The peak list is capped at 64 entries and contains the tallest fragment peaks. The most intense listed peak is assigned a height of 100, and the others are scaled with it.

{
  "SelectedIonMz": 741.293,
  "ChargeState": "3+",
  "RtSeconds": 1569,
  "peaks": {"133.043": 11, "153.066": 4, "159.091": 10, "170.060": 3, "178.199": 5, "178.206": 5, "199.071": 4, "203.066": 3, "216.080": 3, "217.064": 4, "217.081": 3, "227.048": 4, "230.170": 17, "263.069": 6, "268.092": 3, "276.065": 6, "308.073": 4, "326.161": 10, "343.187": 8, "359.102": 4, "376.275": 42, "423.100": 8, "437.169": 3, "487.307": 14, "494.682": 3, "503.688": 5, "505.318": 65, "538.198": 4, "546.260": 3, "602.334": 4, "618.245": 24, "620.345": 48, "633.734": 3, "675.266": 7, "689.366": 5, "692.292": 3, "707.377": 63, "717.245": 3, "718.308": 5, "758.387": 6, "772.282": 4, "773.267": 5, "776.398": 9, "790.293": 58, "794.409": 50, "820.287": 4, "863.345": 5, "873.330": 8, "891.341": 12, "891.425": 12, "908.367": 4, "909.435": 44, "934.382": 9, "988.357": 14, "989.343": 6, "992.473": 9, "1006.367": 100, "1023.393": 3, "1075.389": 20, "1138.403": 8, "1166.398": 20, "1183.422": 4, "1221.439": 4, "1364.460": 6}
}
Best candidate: WRC[Carbamidomethyl]DGDTDC[Carbamidomethyl]M[Oxidation]DSSDEK[TMT6plex], confident, 99%
PTMs: carbamidomethylation on C3, carbamidomethylation on C9, oxidation on M10 and a TMT 6/10/11-plex tag on K16 | Chemical formula: C83[13C]4H133N24[15N]O37S3 | Theoretical neutral mass: 2220.8561 Da | Share of listed intensity explained: 87% | From protein: Prolow-density lipoprotein receptor-related protein 1 (Lrp1, Q91ZX7) | Residues: 1081-1096 | Measured neutral mass: 2220.857 Da | Stretches of unproven order: W1-R2, C3-D4
Explained peaks: 133.043 = immonium C(cam), 159.091 = immonium W, 199.071 = DT-H2O internal, 203.066 = DS internal, 217.081 = DT internal, 230.170 = whole tag, 263.069 = M[Oxidation]D internal, 276.065 = C[Carbamidomethyl]D internal, 308.073 = C[Carbamidomethyl]M[Oxidation] internal, 326.161 = b2-NH3, 343.187 = b2, 376.275 = y1, 423.100 = DC[Carbamidomethyl]M[Oxidation] internal, 437.169 = b7-H2O²⁺, 487.307 = y2-H2O, 494.682 = b8-H2O²⁺, 503.688 = b8²⁺, 505.318 = y2, 602.334 = y3-H2O, 618.245 = b4, 620.345 = y3, 675.266 = b5, 689.366 = y4-H2O, 707.377 = y4, 772.282 = b6-H2O, 773.267 = b6-NH3, 776.398 = y5-H2O, 790.293 = b6, 794.409 = y5, 863.345 = a7, 873.330 = b7-H2O, 891.341 = b7, 891.425 = y6-H2O, 909.435 = y6, 988.357 = b8-H2O, 989.343 = b8-NH3, 992.473 = y7-CH4SO, 1006.367 = b8, 1138.403 = a9, 1166.398 = b9, 1364.460 = b11-CH4SO

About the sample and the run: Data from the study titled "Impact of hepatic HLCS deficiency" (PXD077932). The sample material stems from Mus musculus. Sample conditions: run type: fraction series; material: liver; genotype: Hlcs floxed; time: 24 h fasted; tmt mix: eGFP-injected control and iCre-injected Hlcs liver knockout; fraction: 22. The protease used was trypsin. Which instrument and fragmentation? Orbitrap Fusion Lumos and HCD.